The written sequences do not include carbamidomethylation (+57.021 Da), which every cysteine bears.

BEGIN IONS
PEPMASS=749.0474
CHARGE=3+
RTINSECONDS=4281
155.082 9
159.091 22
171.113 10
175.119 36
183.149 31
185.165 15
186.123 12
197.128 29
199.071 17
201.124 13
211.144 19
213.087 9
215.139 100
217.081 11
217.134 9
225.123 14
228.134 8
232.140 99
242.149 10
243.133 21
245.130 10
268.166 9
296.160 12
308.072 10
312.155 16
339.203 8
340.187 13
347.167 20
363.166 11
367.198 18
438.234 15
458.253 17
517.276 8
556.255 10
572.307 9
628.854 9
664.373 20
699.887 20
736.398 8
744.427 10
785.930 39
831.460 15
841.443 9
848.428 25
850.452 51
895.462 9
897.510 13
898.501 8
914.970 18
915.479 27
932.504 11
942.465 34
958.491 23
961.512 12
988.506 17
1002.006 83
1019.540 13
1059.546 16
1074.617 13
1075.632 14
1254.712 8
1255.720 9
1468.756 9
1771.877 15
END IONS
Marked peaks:
m/z 215.139: a(2)
m/z 232.140: y(2)
m/z 1002.006: y(19)++
m/z 850.452: y(16)++
m/z 785.930: y(15)++
m/z 175.119: y(1)
m/z 915.479: y(17)++ M+1
m/z 958.491: y(18)++
m/z 243.133: b(2)
m/z 347.167: y(3)
m/z 664.373: y(12)++
m/z 699.887: y(13)++
m/z 914.970: y(17)++
m/z 199.071: internal-SE-H2O
m/z 458.253: y(8)++
m/z 312.155: b(3)-H2O
m/z 225.123: b(2)-H2O
m/z 201.124: internal-IS
m/z 217.081: internal-SE
m/z 171.113: internal-AV
m/z 628.854: y(11)++
m/z 572.307: y(10)++
m/z 841.443: y(16)-H2O++
m/z 517.276: y(5)
First choice: EISSEEATAAIIDRIEAVDGR, 99%
Mods: none; Explained intensity: 56%; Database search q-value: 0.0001; Neutral mass: 2244.120 Da; Residues the ladder does not order: E1-I2, A7-T8, I12-D13, R14-E16, A17-V18

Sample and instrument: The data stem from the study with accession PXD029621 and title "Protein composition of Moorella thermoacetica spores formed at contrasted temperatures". The sample material stems from Moorella thermoacetica ATCC 39073. Conditions of this sample: strain: ATCC 39073; material: spores; treatment: sporulation at 55 °C; medium: meat liver agar; extract: total spore protein extract. The digesting enzyme was trypsin. Instrument and fragmentation method: Exactive Plus, HCD.